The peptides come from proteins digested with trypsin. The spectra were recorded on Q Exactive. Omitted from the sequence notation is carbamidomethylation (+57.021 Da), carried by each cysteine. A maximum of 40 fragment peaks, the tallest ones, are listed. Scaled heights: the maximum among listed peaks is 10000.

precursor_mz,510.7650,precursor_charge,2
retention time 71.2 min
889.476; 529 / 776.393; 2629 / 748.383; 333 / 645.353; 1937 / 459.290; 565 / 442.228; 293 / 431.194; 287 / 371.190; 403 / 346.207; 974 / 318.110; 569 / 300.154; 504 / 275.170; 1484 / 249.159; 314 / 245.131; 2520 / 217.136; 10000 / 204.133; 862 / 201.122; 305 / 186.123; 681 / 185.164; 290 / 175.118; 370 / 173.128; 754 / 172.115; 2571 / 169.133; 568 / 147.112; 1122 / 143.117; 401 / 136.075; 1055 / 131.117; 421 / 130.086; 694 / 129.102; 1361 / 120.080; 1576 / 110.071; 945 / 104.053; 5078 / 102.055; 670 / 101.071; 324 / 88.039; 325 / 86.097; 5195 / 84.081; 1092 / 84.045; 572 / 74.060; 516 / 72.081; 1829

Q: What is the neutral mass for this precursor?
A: First m/z − 1.00728, then × 2: 1019.515 Da.

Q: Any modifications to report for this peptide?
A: The answer is no.

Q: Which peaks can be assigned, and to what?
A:
* 147.112 = y1 +K
* 204.133 = y2 +G
* 275.170 = y3 +A
* 346.207 = y4 +A
* 459.290 = y5 +L
* 645.353 = y7 +GE
* 776.393 = y8 +M
* 889.476 = y9 +L
* 245.131 = b2 +ML
* 129.102 = y1-H2O
* 130.086 = y1-NH3
* 186.123 = y2-H2O
* 217.136 = a2
* 300.154 = internal GEL
* 318.110 = internal MGE
* 371.190 = internal GELA
* 431.194 = internal LMGE
* 84.045 = Imm-E-H2O
* 84.081 = Imm-K-NH3
* 86.097 = Imm-L/I
* 102.055 = Imm-E
* 104.053 = Imm-M

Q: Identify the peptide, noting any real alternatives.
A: MLMGELAAGK
Probability correct: 99%

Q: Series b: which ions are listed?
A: b2.

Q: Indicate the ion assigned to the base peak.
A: m/z 217.136 is due to a2, that is, the first 2 residues (ML), charge 1+, minus CO.

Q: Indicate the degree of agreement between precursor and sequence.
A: Calculation gives m/z 510.7645, hence an error of +1.1 ppm.

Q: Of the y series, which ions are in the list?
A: y1, y2, y3, y4, y5, y7, y8 and y9.